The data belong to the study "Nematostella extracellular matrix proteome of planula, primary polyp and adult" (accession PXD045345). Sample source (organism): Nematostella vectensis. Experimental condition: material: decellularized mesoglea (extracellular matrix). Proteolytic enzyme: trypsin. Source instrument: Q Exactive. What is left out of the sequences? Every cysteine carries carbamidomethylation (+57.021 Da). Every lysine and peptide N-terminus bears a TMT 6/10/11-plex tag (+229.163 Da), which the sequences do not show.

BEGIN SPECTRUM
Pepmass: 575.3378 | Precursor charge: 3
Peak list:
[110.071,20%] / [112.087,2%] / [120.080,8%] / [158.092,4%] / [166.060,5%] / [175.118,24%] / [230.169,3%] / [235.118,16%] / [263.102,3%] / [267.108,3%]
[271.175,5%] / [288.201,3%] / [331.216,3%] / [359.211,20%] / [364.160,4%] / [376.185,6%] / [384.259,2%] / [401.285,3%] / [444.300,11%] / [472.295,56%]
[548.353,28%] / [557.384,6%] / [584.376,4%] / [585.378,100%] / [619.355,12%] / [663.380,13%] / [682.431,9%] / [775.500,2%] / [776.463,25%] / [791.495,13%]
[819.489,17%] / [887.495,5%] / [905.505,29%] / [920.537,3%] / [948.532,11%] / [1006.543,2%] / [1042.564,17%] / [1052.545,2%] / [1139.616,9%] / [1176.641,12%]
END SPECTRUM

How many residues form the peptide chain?
Residues: 12.

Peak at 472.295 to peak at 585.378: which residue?
A gap of 113.083 fits leucine or isoleucine (L/I), residue mass 113.084.

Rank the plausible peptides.
1. EIIPHELDFLLR | high

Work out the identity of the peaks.
y1	175.12
y2	288.20
y3	401.29
y4	548.35
y5	663.38
y6	776.46
y7	905.51
y8	1042.56
y9	1139.62
b1	359.21
b2	472.30
b3	585.38
b4	682.43
b5	819.49
b6	948.53
b8	1176.64
y1-NH3	158.09
y2-NH3	271.18
y3-NH3	384.26
y7-H2O	887.50
a1	331.22
a2	444.30
a3	557.38
a5	791.50
a6	920.54
internal-PH	235.12
internal-DF	263.10
internal-HE	267.11
internal-PHE	364.16
internal-LDF	376.19
imm. H	110.07
imm. R-NH3	112.09
imm. F	120.08
intact tag	230.17

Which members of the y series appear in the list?
y1, y2, y3, y4, y5, y6, y7, y8 and y9.

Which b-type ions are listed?
b1, b2, b3, b4, b5, b6 and b8.

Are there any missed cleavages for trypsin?
Missed cleavages: none.